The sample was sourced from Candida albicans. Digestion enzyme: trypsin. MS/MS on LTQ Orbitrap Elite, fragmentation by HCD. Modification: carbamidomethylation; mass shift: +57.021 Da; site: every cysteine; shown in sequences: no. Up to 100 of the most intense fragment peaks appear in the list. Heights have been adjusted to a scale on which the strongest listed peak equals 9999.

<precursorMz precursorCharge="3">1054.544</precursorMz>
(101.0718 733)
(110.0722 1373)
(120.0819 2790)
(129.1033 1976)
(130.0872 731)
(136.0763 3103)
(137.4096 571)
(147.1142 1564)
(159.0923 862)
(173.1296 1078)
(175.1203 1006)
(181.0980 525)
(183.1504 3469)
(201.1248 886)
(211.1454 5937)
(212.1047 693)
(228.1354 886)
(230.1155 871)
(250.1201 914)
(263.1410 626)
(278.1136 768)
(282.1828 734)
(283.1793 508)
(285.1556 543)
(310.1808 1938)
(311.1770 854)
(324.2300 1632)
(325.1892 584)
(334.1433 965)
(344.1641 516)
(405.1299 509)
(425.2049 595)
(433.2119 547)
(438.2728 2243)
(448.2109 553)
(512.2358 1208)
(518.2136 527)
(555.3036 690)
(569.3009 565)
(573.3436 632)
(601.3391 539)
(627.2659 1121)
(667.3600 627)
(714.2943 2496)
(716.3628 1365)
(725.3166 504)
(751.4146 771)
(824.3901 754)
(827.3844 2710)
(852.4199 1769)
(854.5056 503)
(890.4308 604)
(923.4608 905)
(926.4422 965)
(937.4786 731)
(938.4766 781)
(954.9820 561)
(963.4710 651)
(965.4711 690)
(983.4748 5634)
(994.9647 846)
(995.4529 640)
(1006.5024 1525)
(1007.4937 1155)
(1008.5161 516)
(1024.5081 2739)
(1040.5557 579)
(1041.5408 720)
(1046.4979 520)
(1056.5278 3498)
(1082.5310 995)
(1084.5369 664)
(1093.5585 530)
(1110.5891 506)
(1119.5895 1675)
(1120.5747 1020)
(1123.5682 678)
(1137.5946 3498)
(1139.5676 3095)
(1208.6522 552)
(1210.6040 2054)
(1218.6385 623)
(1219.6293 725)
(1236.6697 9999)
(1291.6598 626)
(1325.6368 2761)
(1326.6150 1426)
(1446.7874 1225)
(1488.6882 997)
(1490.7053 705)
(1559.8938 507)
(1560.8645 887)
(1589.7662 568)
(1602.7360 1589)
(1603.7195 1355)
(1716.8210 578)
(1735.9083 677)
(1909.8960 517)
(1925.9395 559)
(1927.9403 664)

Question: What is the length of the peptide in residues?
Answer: It contains 31 residues.

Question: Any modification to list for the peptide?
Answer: None.

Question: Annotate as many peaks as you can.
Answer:
147.1142  y1
310.1808  y2
425.2049  y3
512.2358  y4
627.2659  y5
714.2943  y6
827.3844  y7
926.4422  y8
983.4748  y9
1082.5310  y10
1139.5676  y11
1210.6040  y12
1325.6368  y13
1488.6882  y14
1602.7360  y15
1925.9395  y18
963.4710  y18(2+)
201.1248  b2
751.4146  b8
923.4608  b10
1024.5081  b11
1137.5946  b12
569.3009  b12(2+)
1236.6697  b13
667.3600  b14(2+)
1446.7874  b15
1559.8938  b16
1040.5557  b21(2+)
129.1033  y1-H2O
130.0872  y1-NH3
965.4711  y9-H2O
954.9820  y18-NH3(2+)
282.1828  b3-H2O
1006.5024  b11-H2O
1119.5895  b12-H2O
1218.6385  b13-H2O
173.1296  a2
183.1504  internal-PL-CO
211.1454  internal-PL
228.1354  internal-IN
250.1201  internal-NY-CO
278.1136  internal-NY
285.1556  internal-AGVG
324.2300  internal-PLI
405.1299  internal-SDSD
438.2728  internal-PLIN
601.3391  internal-PLINY
716.3628  internal-PLINYD
110.0722  imm H
136.0763  imm Y

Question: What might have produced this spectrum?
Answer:
1. ISVIGGHSGDTIVPLINYDAGVGVLSDSDYK (prob. 99%)